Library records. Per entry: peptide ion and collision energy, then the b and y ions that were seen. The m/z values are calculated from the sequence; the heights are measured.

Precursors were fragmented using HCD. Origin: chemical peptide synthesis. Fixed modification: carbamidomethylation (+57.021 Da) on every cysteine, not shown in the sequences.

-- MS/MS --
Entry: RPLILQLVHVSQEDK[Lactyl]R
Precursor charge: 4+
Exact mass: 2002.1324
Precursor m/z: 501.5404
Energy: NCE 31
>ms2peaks
175.119|19 y1,
240.668|4 b4^2,
245.635|1 y3^2,
254.161|12 b2,
297.210|8 b5^2,
361.240|2 b6^2,
367.245|53 b3,
375.235|37 y2,
417.701|1 y6^2,
417.782|1 b7^2,
467.235|3 y7^2,
480.329|100 b4,
490.262|17 y3,
535.765|21 y8^2,
535.845|8 b9^2,
585.299|14 y9^2,
585.380|3 b10^2,
593.413|24 b5,
616.351|3 y15^3,
619.305|20 y4,
628.896|9 b11^2,
641.841|21 y10^2,
692.925|3 b12^2,
705.870|21 y11^2,
721.472|6 b6,
747.363|4 y5,
762.412|7 y12^2,
818.954|1 y13^2,
834.395|25 y6,
834.556|1 b7,
933.464|15 y7,
933.624|4 b8,
1070.522|10 y8,
1169.591|4 y9

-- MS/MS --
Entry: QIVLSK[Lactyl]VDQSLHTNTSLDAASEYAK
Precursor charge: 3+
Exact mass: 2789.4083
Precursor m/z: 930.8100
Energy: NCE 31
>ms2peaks
147.113|79 y1,
218.150|16 y2,
242.150|100 b2,
341.218|48 b3,
371.229|8 b6^2,
381.213|25 y3,
454.302|17 b4,
510.256|19 y4,
597.288|51 y5,
668.325|8 y6,
739.362|88 y7,
741.451|12 b6,
754.355|16 y14^2,
854.389|39 y8,
868.963|2 b15^2,
912.479|11 b16^2,
918.442|32 y17^2,
955.546|19 b8,
967.473|3 y9,
975.956|16 y18^2,
1025.490|14 y19^2,
1054.505|11 y10,
1125.548|13 y20^2,
1155.553|2 y11,
1169.064|42 y21^2,
1225.606|14 y22^2,
1269.596|5 y12,
1275.140|11 y23^2,
1370.643|15 y13,
1420.779|2 b12,
1507.702|9 y14

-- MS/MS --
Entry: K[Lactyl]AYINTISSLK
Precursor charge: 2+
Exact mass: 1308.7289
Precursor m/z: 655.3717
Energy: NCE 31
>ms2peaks
147.113|80 y1,
260.197|27 y2,
272.160|100 b2,
347.229|3 y3,
434.261|23 y4,
435.224|42 b3,
547.345|12 y5,
648.393|1 y6,
662.351|4 b5,
762.436|26 y7,
763.398|6 b6,
875.520|37 y8,
1038.583|32 y9,
1109.620|26 y10,
1163.631|3 b10

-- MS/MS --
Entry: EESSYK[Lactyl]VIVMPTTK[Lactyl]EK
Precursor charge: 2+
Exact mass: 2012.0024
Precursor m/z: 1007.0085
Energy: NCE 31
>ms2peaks
147.113|9 y1,
259.092|9 b2,
276.155|3 y2,
346.124|6 b3,
433.157|2 b4,
476.271|7 y3,
577.319|11 y4,
596.220|2 b5,
678.367|2 y5,
709.402|3 y11^2,
769.376|1 b13^2,
775.420|100 y6,
796.336|11 b6,
895.404|11 b7,
906.460|82 y7,
1005.529|55 y8,
1008.488|10 b8,
1107.557|7 b9,
1118.613|75 y9,
1217.681|48 y10,
1238.597|2 b10,
1417.797|18 y11,
1580.860|6 y12,
1667.892|1 y13

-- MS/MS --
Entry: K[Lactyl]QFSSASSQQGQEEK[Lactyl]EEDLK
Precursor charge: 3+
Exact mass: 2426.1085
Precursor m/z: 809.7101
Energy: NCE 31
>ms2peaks
147.113|7 y1,
260.197|6 y2,
329.182|7 b2,
375.224|6 y3,
404.695|1 b7^2,
417.216|1 y6^2,
476.250|3 b3,
504.266|8 y4,
546.259|1 y8^2,
563.282|3 b4,
576.270|3 b10^2,
604.781|2 b11^2,
633.309|9 y5,
638.799|1 y10^2,
702.828|1 y11^2,
721.352|7 b6,
808.384|4 b7,
810.373|100 y13^2,
833.425|2 y6,
889.408|1 y15^2,
962.468|4 y7,
1023.474|1 b9,
1091.510|6 y8,
1208.554|1 b11,
1219.569|1 y9,
1276.590|7 y10,
1404.649|1 y11,
1594.698|1 b14

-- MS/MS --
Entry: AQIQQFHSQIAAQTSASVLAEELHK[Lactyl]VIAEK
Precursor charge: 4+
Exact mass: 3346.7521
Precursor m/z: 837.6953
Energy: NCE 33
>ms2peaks
147.113|21 y1,
200.103|100 b2,
276.155|8 y2,
313.187|16 b3,
347.193|27 y3,
441.246|7 b4,
460.277|14 y4,
534.765|9 b9^2,
559.345|7 y5,
591.307|5 b10^2,
626.825|9 b11^2,
634.348|4 y10^2,
662.344|5 b12^2,
669.867|14 y11^2,
726.409|13 y12^2,
759.461|15 y6,
775.943|9 y13^2,
819.459|6 y14^2,
853.432|7 b7,
854.978|14 y15^2,
896.520|18 y7,
898.494|20 y16^2,
940.464|5 b8,
949.017|21 y17^2,
1009.604|10 y8,
1048.565|9 y19^2,
1050.226|11 y28^3,
1068.522|15 b9,
1084.084|14 y20^2,
1138.647|17 y9,
1181.606|11 b10,
1204.655|5 y22^2,
1252.643|17 b11,
1267.689|24 y10,
1316.701|9 y24^2,
1323.680|12 b12,
1338.726|42 y11,
1451.810|28 y12,
1550.879|7 y13,
1637.911|11 y14

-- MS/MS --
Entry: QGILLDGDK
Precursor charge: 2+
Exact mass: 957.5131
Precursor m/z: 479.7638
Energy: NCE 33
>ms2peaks
147.113|73 y1,
186.087|18 b2,
262.140|13 y2,
299.171|15 b3,
319.161|77 y3,
412.255|3 b4,
434.188|73 y4,
547.272|100 y5,
660.356|73 y6,
773.440|17 y7,
812.415|3 b8,
830.462|19 y8

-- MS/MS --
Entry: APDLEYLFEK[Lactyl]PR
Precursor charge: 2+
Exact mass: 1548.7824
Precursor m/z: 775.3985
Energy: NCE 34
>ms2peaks
169.097|13 b2,
175.119|34 y1,
272.172|23 y2,
284.124|54 b3,
397.208|18 b4,
472.288|23 y3,
526.251|14 b5,
601.330|18 y4,
689.314|6 b6,
748.399|74 y5,
861.483|65 y6,
1024.546|100 y7,
1153.589|67 y8,
1266.673|27 y9,
1381.700|34 y10,
1478.753|4 y11